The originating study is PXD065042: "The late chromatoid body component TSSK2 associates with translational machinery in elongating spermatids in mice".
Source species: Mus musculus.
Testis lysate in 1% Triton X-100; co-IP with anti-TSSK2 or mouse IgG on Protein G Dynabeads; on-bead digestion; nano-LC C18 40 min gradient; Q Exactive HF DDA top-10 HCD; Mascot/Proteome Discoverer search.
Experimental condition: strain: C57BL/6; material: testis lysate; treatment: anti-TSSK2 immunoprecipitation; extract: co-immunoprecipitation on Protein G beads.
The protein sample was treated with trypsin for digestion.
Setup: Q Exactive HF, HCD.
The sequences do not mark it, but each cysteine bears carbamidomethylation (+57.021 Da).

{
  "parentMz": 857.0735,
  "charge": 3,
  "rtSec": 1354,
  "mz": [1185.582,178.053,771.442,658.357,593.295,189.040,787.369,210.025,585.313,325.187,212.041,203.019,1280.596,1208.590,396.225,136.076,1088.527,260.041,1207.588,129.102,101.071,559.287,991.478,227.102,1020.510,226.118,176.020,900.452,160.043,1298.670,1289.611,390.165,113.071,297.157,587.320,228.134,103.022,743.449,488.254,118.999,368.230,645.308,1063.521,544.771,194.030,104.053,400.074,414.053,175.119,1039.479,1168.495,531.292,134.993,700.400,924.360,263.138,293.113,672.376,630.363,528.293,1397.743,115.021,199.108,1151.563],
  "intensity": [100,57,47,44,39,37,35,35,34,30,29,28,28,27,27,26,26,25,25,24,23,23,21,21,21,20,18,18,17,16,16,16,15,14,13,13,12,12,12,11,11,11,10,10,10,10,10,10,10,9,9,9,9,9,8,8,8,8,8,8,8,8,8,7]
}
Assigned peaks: 175.12 is y1+, 528.29 is y4+, 585.31 is y5+, 787.37 is y7+, 900.45 is y8+, 1063.52 is y9+, 1289.61 is y11+, 645.31 is y11++, 1020.51 is b9+, 1151.56 is b10+, 1280.60 is b11+, 101.07 is imm Q, 104.05 is imm M, 136.08 is imm Y
Proposed sequence: RLQYGTSVDMEPEYISDGPQQR
Reliability: good, 90%
Backbone bonds with an ion: 9 of 21
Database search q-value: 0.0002